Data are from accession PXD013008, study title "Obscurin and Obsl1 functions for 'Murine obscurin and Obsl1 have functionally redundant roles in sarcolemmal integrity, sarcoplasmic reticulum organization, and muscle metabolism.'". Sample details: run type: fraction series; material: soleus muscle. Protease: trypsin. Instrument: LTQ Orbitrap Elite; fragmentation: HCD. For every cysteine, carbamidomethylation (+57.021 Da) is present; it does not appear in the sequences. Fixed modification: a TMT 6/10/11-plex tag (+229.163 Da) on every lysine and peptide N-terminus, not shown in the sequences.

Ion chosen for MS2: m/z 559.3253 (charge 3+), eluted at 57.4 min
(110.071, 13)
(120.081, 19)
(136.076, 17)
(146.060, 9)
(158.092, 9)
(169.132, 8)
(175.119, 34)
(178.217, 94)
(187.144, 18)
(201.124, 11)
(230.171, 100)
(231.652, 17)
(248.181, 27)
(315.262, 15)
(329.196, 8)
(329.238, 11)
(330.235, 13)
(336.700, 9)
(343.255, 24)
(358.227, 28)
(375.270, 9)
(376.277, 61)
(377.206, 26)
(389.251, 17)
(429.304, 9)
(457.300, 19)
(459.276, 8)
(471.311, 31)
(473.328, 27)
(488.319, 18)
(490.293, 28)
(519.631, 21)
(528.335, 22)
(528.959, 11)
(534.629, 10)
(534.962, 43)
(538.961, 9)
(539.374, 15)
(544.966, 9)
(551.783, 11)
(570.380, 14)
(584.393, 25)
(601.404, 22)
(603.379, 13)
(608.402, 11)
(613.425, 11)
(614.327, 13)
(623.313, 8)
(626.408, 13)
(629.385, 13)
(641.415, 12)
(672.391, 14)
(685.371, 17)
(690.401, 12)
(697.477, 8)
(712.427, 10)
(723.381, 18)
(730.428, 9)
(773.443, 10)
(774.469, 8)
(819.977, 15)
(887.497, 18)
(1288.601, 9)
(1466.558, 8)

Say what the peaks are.
  175.12 y1
  389.25 y3
  488.32 y4
  601.40 y5
  887.50 y8
  377.21 b1
  490.29 b2
  603.38 b3
  690.40 b4
  158.09 y1-17
  539.37 b3-64
  626.41 b4-64
  672.39 b4-18
  230.17 whole tag

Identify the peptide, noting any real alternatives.
M(+15.99)IISVNGDLVTIR (0.99)

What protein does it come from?
Fatty acid-binding protein, adipocyte (Fabp4, P04117), residues 41 to 53.